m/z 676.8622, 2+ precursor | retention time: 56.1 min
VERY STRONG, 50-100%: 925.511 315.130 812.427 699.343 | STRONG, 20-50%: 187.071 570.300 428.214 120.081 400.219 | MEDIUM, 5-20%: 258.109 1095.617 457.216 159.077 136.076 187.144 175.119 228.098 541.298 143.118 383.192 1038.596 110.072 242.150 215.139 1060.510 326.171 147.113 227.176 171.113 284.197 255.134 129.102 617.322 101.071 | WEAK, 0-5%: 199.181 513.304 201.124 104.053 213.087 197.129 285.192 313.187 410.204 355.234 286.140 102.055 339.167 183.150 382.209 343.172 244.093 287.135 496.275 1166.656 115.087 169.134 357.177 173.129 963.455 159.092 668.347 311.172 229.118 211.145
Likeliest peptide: DAAGILLEINN(-nh3)AR
Match confidence: 50%
Not ruled out: DAAGILLEIN(-nh3)NAR, probability 25%
Peaks accounted for (top candidate):
Imm-E: 102.06
internal-GI-CO: 143.12
a2: 159.08
internal-GI: 171.11
y1: 175.12
b2: 187.07
internal-IL-CO: 199.18
internal-IL: 227.18
internal-AGI: 242.15
b3: 258.11
internal-GIL: 284.20
a4: 287.14
internal-AAGI: 313.19
b4: 315.13
internal-EIN-H2O: 339.17
y3: 343.17
internal-AGIL: 355.23
internal-EIN: 357.18
a5: 400.22
b5-H2O: 410.20
b5: 428.21
y4: 457.22
a6: 513.30
b6: 541.30
y5: 570.30
precursor-NH3(2+): 668.35
y6: 699.34
y7: 812.43
y8: 925.51
y9: 1038.60
y10: 1095.62
y11: 1166.66

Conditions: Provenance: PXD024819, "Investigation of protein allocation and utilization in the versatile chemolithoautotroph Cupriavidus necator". This sample is of Cupriavidus necator H16 origin. Experimental condition: strain: H16 (DSM 428); genome: GCA_000009285.2; material: whole cells; setting: chemostat steady state; medium: minimal medium, ammonium limitation (fructose carbon source); dilution rate: 0.25 per hour. The protease used was trypsin. Acquisition details: instrument Q Exactive HF, fragmentation HCD.